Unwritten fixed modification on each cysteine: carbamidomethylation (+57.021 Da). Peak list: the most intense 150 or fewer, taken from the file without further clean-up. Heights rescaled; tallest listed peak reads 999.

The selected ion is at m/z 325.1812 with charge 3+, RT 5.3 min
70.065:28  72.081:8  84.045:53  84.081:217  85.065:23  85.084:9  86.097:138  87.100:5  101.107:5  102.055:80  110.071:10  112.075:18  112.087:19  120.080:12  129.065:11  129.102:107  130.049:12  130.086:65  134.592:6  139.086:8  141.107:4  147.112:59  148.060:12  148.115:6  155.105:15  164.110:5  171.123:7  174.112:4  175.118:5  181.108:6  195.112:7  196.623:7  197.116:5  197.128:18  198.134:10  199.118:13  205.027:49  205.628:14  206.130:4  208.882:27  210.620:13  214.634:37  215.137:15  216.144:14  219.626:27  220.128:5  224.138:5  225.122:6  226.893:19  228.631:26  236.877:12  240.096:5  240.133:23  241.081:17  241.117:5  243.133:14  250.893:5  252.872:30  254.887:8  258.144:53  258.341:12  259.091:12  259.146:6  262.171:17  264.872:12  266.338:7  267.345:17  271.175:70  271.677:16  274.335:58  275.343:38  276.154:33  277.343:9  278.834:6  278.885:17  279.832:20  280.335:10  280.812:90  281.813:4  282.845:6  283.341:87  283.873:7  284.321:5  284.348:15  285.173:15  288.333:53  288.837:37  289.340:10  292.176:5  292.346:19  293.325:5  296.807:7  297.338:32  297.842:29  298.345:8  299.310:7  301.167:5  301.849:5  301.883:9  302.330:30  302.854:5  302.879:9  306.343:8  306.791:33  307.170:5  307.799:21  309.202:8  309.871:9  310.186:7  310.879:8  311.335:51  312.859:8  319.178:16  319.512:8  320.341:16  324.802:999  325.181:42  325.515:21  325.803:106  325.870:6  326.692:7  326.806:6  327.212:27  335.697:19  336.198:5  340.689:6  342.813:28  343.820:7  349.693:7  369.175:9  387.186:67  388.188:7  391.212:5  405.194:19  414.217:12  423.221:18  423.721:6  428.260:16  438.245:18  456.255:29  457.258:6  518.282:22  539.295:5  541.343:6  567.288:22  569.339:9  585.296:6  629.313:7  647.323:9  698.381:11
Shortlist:
1) ARVEELEK | 95%
Calculated monoisotopic mass: 972.5240 Da
Mass error: -2.3 ppm
Backbone bonds with an ion: 5 of 7
Species: Mus musculus
Measured neutral mass: 972.522 Da
Order not shown by the fragments: A1-V3
Labelled peaks: 72.081 [imm V], 84.045 [imm E-H2O], 84.081 [imm K-NH3], 85.084 [imm K-NH3 isotope], 86.097 [imm L/I], 87.100 [imm L/I isotope], 101.107 [imm K], 102.055 [imm E], 112.087 [imm R-NH3], 129.102 [y1-H2O+], 130.086 [y1-NH3+], 147.112 [y1+], 148.115 [y1+ isotope], 155.105 [b3-H2O++], 164.110 [b3++], 219.626 [b4-H2O++], 220.128 [b4-H2O++ isotope], 228.631 [b4++], 258.144 [y2-H2O+], 259.146 [y2-H2O+ isotope], 276.154 [y2+], 309.202 [b3-H2O+], 310.186 [b3-NH3+], 319.178 [precursor-H2O+++], 319.512 [precursor-H2O+++ isotope], 325.181 [precursor+++], 325.515 [precursor+++ isotope], 327.212 [b3+], 340.689 [b6-H2O++], 349.693 [b6++], 414.217 [b7++], 428.260 [a4+], 438.245 [b4-H2O+], 456.255 [b4+], 457.258 [b4+ isotope], 518.282 [y4+], 567.288 [b5-H2O+], 585.296 [b5+], 629.313 [y5-H2O+], 647.323 [y5+], 698.381 [b6+]

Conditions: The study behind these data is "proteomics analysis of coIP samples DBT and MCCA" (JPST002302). Sample source (organism): Mus musculus. Experimental condition: treatment: anti-DBT antibody pull-down. Proteolytic enzyme: trypsin. Instrument: Q Exactive, HCD.